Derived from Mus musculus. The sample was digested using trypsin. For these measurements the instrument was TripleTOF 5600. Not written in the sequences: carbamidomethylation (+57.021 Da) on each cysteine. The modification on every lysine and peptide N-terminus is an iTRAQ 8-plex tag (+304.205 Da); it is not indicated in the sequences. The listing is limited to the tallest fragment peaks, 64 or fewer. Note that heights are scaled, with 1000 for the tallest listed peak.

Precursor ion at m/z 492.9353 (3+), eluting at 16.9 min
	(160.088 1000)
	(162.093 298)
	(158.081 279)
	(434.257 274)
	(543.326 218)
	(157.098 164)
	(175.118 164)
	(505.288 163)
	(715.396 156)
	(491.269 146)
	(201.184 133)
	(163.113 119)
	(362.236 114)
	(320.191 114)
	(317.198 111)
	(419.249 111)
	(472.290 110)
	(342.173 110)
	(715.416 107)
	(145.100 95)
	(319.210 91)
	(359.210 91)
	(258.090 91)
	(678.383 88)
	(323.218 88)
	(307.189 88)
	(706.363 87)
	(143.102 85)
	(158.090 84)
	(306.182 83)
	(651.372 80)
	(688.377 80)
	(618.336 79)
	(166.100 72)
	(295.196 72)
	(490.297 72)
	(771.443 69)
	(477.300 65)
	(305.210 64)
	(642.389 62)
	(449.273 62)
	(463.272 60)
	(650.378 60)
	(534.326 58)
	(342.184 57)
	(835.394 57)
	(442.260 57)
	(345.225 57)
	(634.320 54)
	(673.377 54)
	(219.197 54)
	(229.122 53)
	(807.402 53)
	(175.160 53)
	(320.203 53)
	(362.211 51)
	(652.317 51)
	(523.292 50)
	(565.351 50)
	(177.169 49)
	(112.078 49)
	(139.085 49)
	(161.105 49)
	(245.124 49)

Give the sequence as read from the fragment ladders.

The neutral mass of the precursor (m/z 492.9353, 3+) is 1475.784 Da.

y fragments, read from the C-terminus, starting with one water and one proton (19.018):
y1 175.118: +156.100 = R
y3 359.210: +184.092 = a mass that would fit P + S
y4 472.290: +113.080 = L/I
y5 543.326: +71.036 = A
y6 642.389: +99.063 = V
y7 771.443: +129.054 = E
From: last y ion; to: whole peptide (MH+); difference: 705.35 = a stretch that the mass alone does not identify

The b series goes from the N-terminus, and its starting value is a proton (1.007):
b1 362.236: +361.229 = G with the terminal +304.21
b2 491.269: +129.033 = E
b4 706.363: +215.094 = a mass that would fit N + T, or Q + S
b5 835.394: +129.031 = E

Putting the steps together: GE<215.094>EVAL<184.092>R. This is not a full sequence. L stands for leucine or isoleucine, which have the same mass.

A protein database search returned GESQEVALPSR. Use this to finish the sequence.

The gap of 215.094 is SQ, calculated 215.091.
The gap of 184.092 is PS, calculated 184.085.
Peptide mass: 1475.789 Da (calculated).

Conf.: 0.99
Peak assignments: y5 = 543.326, y1 = 175.118, b2 = 491.269, b1 = 362.236, y4 = 472.290, y3-NH3 = 342.173, y3 = 359.210, b4 = 706.363, y1-NH3 = 158.090, y7 = 771.443, whole tag = 305.210, y6 = 642.389, b5 = 835.394, y2-NH3 = 245.124